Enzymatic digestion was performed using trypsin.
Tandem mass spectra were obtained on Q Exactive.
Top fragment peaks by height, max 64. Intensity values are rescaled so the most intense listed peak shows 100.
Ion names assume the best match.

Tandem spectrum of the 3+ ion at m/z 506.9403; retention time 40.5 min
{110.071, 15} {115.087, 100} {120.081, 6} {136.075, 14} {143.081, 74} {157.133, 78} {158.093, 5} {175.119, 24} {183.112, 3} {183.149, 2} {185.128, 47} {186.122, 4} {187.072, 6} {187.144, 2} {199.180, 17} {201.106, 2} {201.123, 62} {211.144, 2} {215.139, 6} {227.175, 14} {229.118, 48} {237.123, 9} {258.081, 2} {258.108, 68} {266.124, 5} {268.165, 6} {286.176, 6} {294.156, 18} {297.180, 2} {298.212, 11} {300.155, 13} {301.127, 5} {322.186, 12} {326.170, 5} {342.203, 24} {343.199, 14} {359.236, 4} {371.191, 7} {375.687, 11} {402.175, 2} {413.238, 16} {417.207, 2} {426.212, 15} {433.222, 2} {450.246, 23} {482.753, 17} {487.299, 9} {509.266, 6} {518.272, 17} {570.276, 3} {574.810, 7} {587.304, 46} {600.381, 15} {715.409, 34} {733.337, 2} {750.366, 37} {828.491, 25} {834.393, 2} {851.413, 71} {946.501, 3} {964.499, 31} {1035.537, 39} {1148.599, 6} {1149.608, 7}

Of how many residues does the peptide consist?
Number of residues: 13.

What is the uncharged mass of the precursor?
That works out to 1517.799 Da: (m/z − 1.00728) × 3.

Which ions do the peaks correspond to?
175.119 (y1 +R) | 322.186 (y2 +F) | 450.246 (y3 +Q) | 587.304 (y4 +H) | 294.156 (y4(2+)) | 750.366 (y5 +Y) | 375.687 (y5(2+)) | 851.413 (y6 +T) | 426.212 (y6(2+)) | 964.499 (y7 +L) | 482.753 (y7(2+)) | 1035.537 (y8 +A) | 518.272 (y8(2+)) | 574.810 (y9(2+) +L) | 143.081 (b2 +AA) | 258.108 (b3 +D) | 371.191 (b4 +L) | 158.093 (y1-NH3) | 433.222 (y3-NH3) | 570.276 (y4-NH3) | 733.337 (y5-NH3) | 834.393 (y6-NH3) | 417.207 (y6-H2O(2+)) | 509.266 (y8-H2O(2+)) | 115.087 (a2) | 343.199 (a4) | 187.072 (internal-AD) | 187.144 (internal-LT-CO) | 199.180 (internal-LL-CO) | 201.123 (internal-DL-CO) | 215.139 (internal-LT) | 227.175 (internal-LL) | 229.118 (internal-DL) | 266.124 (internal-HQ) | 268.165 (internal-ALT-H2O) | 286.176 (internal-ALT) | 300.155 (internal-ADL) | 301.127 (internal-YH) | 342.203 (internal-DLL) | 402.175 (internal-TYH) | 110.071 (imm. H) | 120.081 (imm. F) | 136.075 (imm. Y)

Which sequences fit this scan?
{"AADLLALTYHQFR": "almost certain, 99%"}
Further peaks fit a co-eluting peptide: ALIDLQALR (2+), giving 185.128 (b2) | 298.212 (b3) | 359.236 (y3) | 413.238 (b4) | 487.299 (y4) | 600.381 (y5) | 715.409 (y6) | 828.491 (y7)